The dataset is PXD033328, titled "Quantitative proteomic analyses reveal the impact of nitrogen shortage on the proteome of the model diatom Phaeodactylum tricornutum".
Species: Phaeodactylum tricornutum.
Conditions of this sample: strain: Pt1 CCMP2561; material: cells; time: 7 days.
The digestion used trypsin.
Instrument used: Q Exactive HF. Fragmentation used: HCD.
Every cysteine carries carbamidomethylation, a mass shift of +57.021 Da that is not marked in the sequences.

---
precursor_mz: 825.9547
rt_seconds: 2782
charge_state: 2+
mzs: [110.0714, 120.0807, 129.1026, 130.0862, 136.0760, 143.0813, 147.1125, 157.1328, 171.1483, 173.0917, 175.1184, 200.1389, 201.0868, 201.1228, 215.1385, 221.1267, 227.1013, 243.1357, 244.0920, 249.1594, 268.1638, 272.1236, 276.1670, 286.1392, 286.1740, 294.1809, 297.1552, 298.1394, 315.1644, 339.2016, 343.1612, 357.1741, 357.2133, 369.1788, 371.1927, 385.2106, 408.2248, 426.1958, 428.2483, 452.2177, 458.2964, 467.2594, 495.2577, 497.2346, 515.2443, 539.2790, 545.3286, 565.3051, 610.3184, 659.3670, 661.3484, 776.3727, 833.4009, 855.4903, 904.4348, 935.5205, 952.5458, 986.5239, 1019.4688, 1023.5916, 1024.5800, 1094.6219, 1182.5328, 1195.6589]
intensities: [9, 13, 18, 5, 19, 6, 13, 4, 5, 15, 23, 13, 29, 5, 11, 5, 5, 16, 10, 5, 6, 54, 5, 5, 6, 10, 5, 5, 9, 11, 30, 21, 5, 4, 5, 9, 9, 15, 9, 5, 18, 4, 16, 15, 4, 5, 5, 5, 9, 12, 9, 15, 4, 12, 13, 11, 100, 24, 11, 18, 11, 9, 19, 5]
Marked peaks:
- y(1), 147.11
- y(4), 458.30
- y(5), 545.33
- y(6), 659.37
- y(8), 855.49
- y(8) 2+, 428.25
- y(9), 952.55
- y(10), 1023.59
- y(11), 1094.62
- y(12), 1195.66
- b(2), 201.09
- b(3), 272.12
- b(4), 343.16
- y(1)-H2O, 129.10
- y(1)-NH3, 130.09
- y(9)-NH3, 935.52
- b(6)-H2O, 539.28
- b(7)-H2O, 610.32
- a(2), 173.09
- a(4), 315.16
- int. AA, 143.08
- int. LT, 215.14
- int. ALT-H2O, 268.16
- int. SPT, 286.14
- int. ALT, 286.17
- int. PPV, 294.18
- int. AALT, 357.21
- int. EAAL, 385.21
- int. PPVN, 408.22
- int. PPVNS, 495.26
Candidate sequences:
1. AEAALTAAPPVNSPTLK: 0.99
Modifications: none
Share of listed intensity explained: 58%
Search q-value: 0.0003
Source protein: RRM domain-containing protein (PTTT1_LOCUS4302, A0A8J9X176)
Observed mass: 1649.895 Da
Stretches of unproven order: A1-E2, P10-V11, P14-L16